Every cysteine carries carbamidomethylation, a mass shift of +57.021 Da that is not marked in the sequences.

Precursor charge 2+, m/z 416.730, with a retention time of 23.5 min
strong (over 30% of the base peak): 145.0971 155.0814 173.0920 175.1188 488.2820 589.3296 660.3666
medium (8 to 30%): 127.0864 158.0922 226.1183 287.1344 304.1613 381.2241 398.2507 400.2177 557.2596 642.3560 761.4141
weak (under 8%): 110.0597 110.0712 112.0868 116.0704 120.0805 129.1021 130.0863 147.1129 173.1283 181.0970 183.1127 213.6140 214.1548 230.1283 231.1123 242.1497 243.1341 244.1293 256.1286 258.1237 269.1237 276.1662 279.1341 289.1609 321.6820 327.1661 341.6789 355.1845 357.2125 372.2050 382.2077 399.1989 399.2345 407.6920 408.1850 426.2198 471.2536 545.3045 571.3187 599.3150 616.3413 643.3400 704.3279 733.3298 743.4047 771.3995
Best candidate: ATATALER (confidence 99%)
Molecular formula: C34H61N11O13
Monoisotopic mass: 831.4450 Da
Bonds covered: 6 of 7
Species: Homo sapiens
Measured neutral mass: 831.445 Da
Annotation:
R-17 immonium 112.09
a2 145.10
b2-18 155.08
y1-17 158.09
b2 173.09
y1 175.12
b3-18 226.12
int(LE) 243.13
b3 244.13
y2-17 287.13
y2 304.16
y6-18^2 321.68
b4-18 327.17
int(ATAL) 357.21
y7-18^2 372.21
y3-18 399.23
y3-17 400.22
y4-17 471.25
y4 488.28
y5-18 571.32
y5 589.33
y6-18 642.36
y6-17 643.34
y6 660.37
y7-18 743.40
y7 761.41

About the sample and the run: Material from Homo sapiens was analysed. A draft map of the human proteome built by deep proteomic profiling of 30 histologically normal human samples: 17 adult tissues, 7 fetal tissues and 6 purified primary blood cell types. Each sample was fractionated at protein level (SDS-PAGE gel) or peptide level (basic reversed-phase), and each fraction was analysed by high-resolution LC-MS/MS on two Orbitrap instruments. Conditions of this sample: clinical group: histologically normal; time: adult; material: ovary; extract: SDS-PAGE gel protein fractionation; method: gel fractionation, LTQ Orbitrap Elite; fraction: 04. Protease for the digest: trypsin. Peptide fragmentation: HCD.